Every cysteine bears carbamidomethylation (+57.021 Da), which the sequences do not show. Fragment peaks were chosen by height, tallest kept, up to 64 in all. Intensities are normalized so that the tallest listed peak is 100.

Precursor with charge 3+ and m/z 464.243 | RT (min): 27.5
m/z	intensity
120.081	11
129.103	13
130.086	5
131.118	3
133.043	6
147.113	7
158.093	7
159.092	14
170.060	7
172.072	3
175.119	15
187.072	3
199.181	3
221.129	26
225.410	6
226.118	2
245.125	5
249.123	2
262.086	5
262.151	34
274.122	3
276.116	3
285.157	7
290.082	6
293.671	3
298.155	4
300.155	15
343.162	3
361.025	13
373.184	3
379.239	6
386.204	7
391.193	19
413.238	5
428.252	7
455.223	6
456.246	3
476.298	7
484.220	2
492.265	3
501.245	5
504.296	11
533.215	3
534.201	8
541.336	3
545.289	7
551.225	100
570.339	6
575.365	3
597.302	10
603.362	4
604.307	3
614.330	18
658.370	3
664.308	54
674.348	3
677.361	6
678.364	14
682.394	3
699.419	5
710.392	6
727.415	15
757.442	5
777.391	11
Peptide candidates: {"WKDALLLCESR": "99%"}
PTMs: only the fixed ones; Chemical formula: C61H99N17O18S; Bonds covered: 8 of 10
Marked peaks: {"133.043": "immonium C(cam)", "158.093": "b2++", "159.092": "immonium W", "175.119": "y1", "187.072": "int(DA)", "245.125": "y2-NH3", "262.086": "int(CE-CO)", "262.151": "y2", "274.122": "int(LC)", "276.116": "y4++", "290.082": "int(CE)", "298.155": "b2-NH3", "300.155": "int(DAL)", "373.184": "y3-H2O", "391.193": "y3", "413.238": "int(DALL)", "428.252": "int(KDAL)", "484.220": "b4-NH3", "501.245": "b4", "533.215": "y4-H2O", "534.201": "y4-NH3", "551.225": "y4", "597.302": "b5-NH3", "614.330": "b5", "664.308": "y5", "699.419": "a6", "710.392": "b6-NH3", "727.415": "b6", "777.391": "y6"}

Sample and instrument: The analysed material came from Mus musculus. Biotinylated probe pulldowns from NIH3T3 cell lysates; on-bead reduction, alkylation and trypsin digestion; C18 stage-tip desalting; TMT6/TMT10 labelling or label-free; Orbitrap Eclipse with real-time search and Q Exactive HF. Sample details: strain: NIH3T3; material: cell lysate; extract: biotinylated 20(S)-hydroxycholesterol probe pulldown. Proteins were proteolysed with trypsin. These are HCD spectra.